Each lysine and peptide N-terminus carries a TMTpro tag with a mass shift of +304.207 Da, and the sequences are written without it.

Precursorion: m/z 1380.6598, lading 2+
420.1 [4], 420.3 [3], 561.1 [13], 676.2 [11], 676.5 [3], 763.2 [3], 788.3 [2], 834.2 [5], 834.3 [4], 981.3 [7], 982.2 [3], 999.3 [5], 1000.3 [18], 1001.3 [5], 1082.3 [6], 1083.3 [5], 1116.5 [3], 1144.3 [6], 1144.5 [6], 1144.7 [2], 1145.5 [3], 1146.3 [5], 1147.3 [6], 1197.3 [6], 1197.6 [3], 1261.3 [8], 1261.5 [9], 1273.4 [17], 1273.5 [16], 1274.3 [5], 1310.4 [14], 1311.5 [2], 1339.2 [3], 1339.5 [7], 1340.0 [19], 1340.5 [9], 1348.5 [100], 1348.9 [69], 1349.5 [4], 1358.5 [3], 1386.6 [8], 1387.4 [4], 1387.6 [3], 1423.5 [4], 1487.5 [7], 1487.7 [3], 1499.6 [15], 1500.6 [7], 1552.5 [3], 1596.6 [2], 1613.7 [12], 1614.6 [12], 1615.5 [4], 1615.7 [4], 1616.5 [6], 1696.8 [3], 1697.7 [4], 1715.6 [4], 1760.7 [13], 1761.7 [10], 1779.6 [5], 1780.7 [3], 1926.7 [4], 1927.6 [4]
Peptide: DQQSAFYEILNM(ox)PNLN(deam)EEQR
Match probability: 0.50
Alternatives: DQQSAFYEILNM(ox)PN(deam)LNEEQR, 0.20; DQQSAFYEILN(deam)M(ox)PNLNEEQR, 0.15; DQQSAFYEILNM(ox)PNLNEEQ(deam)R, 0.10
Species: Staphylococcus aureus
Annotated peaks for the first candidate: 420.1 b1, 561.1 y4, 676.2 b3 or y5, 763.2 b4, 834.2 b5, 981.3 b6, 999.3 y16 2+, 1000.3 y8, 1001.3 y8 iso1, 1116.5 a7, 1144.3 b7, 1147.3 y9, 1261.5 y10, 1273.4 b8, 1358.5 a9, 1386.6 b9, 1487.5 y12, 1499.6 b10, 1500.6 b10 iso1, 1596.6 b11-NH3, 1613.7 b11, 1614.6 b11 iso1, 1616.5 y13, 1760.7 b12, 1779.6 y14, 1780.7 y14 iso1, 1926.7 y15, 1927.6 y15 iso1

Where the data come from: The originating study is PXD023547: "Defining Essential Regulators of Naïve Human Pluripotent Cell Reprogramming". The sample comes from Homo sapiens. Proteins were digested with trypsin. Spectra were recorded on Orbitrap Fusion Lumos using CID fragmentation. Fragment masses are of low resolution, good to about 0.5 m/z.